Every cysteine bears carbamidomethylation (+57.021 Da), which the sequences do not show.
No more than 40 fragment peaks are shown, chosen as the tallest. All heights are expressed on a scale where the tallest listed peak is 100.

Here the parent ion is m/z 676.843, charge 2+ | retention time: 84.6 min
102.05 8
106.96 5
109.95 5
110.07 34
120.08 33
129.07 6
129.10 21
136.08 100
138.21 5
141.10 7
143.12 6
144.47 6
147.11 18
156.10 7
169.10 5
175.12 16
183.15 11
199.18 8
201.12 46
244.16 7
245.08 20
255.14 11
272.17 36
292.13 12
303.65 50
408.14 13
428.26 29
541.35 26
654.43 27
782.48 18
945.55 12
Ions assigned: {"175.12": "y(1)", "272.17": "y(2)", "428.26": "y(4)", "541.35": "y(5)", "654.43": "y(6)", "782.48": "y(7)", "945.55": "y(8)", "245.08": "b(2)", "408.14": "b(3)", "255.14": "y(2)-NH3", "102.05": "a(1)", "292.13": "internal YQ", "136.08": "imm. Y"}
Interpretation: EDYYQILGVPR (prob. 99%)
Chemical formula: C62H93N15O19 | Monoisotopic mass: 1351.6772 Da | Share of listed intensity explained: 54% | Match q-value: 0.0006 | Protein: DnaJ homolog subfamily A member 3, mitochondrial (DNAJA3, Q96EY1) | Taxon: Homo sapiens | Measured neutral mass: 1351.671 Da | Order not fixed by the main ion series: E1-D2, G8-V9

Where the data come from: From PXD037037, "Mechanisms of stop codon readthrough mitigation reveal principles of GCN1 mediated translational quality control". The study covers Caenorhabditis elegans and Homo sapiens. Protease used: trypsin. Instrument: Q Exactive HF, HCD.